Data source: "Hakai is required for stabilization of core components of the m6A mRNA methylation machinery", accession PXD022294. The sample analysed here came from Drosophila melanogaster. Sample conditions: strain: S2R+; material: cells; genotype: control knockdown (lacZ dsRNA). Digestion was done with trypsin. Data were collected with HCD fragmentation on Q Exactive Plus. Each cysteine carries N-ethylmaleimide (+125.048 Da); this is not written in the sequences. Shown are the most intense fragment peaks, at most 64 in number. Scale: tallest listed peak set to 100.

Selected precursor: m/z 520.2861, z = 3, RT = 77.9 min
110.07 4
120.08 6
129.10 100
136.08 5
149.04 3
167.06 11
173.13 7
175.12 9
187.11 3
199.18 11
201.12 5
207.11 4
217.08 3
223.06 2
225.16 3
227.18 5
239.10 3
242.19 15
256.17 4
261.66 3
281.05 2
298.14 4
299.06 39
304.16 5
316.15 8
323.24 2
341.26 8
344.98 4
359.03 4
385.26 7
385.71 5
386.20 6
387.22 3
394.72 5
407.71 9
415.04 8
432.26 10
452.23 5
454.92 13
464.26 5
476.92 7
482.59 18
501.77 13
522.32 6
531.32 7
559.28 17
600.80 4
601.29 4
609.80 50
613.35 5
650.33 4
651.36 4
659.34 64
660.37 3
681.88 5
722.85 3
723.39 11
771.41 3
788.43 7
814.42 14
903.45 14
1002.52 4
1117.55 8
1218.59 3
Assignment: LKVTDVDQEVKER
Posterior probability: 99%
Next best: nothing close
Modified residues: none
Calculated monoisotopic mass: 1557.8362 Da
Observed mass: 1557.836 Da
Peak identities: internal-VT-CO (173.13), y1 (175.12), internal-VT (201.12), internal-TD (217.08), b2-NH3 (225.16), b2 (242.19), internal-VTD-H2O (298.14), y2 (304.16), internal-VTD (316.15), b3-H2O (323.24), b3 (341.26), y6-H2O^2 (385.71), y6-NH3^2 (386.20), y6^2 (394.72), y3 (432.26), y7^2 (452.23), y12^3 (482.59), y8^2 (501.77), y4 (531.32), y9^2 (559.28), y10-H2O^2 (600.80), y10-NH3^2 (601.29), y10^2 (609.80), y11-H2O^2 (650.33), y11^2 (659.34), y5 (660.37), y12^2 (723.39), y6 (788.43), y7 (903.45), y8 (1002.52), y9 (1117.55), y10 (1218.59)